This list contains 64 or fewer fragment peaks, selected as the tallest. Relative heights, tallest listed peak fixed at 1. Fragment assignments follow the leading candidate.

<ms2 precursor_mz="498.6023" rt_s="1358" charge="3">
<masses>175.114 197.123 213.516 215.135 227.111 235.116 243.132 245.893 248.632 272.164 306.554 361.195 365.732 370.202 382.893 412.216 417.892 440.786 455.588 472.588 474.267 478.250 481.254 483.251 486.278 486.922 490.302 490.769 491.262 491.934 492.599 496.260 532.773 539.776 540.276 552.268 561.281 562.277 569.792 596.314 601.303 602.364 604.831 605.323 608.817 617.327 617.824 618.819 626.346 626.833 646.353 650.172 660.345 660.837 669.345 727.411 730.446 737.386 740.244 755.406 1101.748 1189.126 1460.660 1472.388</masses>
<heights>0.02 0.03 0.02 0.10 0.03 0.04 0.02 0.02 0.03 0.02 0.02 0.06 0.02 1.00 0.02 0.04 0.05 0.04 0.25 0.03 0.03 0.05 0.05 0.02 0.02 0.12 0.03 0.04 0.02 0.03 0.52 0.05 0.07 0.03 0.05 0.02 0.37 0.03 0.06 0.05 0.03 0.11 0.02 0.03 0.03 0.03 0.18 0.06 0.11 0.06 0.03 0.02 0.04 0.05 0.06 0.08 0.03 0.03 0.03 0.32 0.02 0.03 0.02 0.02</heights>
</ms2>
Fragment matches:
mz,ion
215.135,a2
235.116,int(PH)
243.132,b2
248.632,y4++
361.195,y6-H2O++
370.202,y6++
417.892,y11+++
455.588,y12+++
478.250,y4-H2O
490.769,b9-H2O++
491.262,b9-NH3++
492.599,parent-H2O+++
496.260,y4
532.773,y9-NH3++
539.776,b10-NH3++
561.281,y10-NH3++
569.792,y10++
617.327,y11-H2O++
617.824,y11-NH3++
626.346,y11++
660.345,b12++
727.411,a7
737.386,b7-H2O
755.406,b7
Rank 1: EIIGGRESRPHSR
Confidence: high, 90%
Other contenders: nothing close
Modified residues: none
Intensity explained: 72%
Protein: Cathepsin G (CTSG, P08311)
Location: 20-32
Species: Homo sapiens
Residues the ladder does not order: G4-E7, S8-R9, P10-S12

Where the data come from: Origin (species): Homo sapiens. The sample: material: peripheral blood mononuclear cells; clinical group: acute myeloid leukemia; extract: HLA-bound peptides (immunoprecipitation). Enzyme: none (no digestion step). Fragmentation | CID.